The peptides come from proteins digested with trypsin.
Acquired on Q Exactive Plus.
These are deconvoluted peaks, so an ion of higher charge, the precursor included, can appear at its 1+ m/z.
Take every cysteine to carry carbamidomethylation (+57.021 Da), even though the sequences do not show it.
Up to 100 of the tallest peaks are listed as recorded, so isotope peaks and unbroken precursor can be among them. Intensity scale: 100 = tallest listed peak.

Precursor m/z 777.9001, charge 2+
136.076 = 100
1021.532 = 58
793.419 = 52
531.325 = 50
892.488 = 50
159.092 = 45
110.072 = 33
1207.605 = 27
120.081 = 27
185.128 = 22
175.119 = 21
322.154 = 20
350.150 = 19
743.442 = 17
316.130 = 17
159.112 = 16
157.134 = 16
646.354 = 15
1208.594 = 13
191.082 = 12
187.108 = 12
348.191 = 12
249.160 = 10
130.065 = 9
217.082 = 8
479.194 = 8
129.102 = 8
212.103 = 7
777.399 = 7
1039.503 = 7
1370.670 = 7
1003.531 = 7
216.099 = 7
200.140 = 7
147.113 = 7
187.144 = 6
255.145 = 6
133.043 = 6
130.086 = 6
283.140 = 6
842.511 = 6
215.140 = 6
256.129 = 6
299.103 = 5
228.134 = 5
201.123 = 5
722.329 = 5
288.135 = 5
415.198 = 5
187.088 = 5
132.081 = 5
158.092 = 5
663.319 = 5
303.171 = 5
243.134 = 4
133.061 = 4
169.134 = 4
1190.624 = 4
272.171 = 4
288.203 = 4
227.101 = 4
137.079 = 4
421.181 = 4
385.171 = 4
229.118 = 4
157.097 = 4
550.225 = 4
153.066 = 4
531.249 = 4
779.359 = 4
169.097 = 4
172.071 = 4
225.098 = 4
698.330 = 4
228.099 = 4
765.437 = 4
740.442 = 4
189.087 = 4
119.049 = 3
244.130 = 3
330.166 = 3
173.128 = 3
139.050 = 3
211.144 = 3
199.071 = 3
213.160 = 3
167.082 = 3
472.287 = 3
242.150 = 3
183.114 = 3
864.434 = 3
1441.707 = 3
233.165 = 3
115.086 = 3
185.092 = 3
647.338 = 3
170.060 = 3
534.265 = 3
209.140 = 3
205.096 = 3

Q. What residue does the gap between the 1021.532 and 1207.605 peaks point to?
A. They sit 186.073 apart, and that matches tryptophan (W) (residue mass 186.079).

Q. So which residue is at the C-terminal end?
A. R (arginine).

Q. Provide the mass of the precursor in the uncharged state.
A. In daltons, 1553.786, from (m/z − 1.00728) × 2.

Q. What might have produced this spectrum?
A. IAYWEVFDGSVIR (prob. 99%)

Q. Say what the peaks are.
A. 175.119 y1; 288.203 y2; 531.325 y5; 646.354 y6; 793.419 y7; 892.488 y8; 1021.532 y9; 1207.605 y10; 1370.670 y11; 1441.707 y12; 185.128 b2; 348.191 b3; 534.265 b4; 663.319 b5; 158.092 y1-17; 157.134 a2; 159.112 int. SV-28; 169.097 int. SV-18; 187.108 int. SV; 201.123 int. EV-28; 213.160 int. VI; 229.118 int. EV; 244.130 int. GSV; 288.135 int. WE-28; 316.130 int. WE; 322.154 int. YW-28; 350.150 int. YW; 415.198 int. WEV; 479.194 int. YWE; 120.081 imm(F); 136.076 imm(Y); 159.092 imm(W); 137.079 imm(Y)+i

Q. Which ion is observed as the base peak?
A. The peak at m/z 136.076 is assigned to imm(Y), which represents the immonium ion of tyrosine.

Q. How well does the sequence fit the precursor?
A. theoretical_mz=777.9012; error=-1.4 ppm.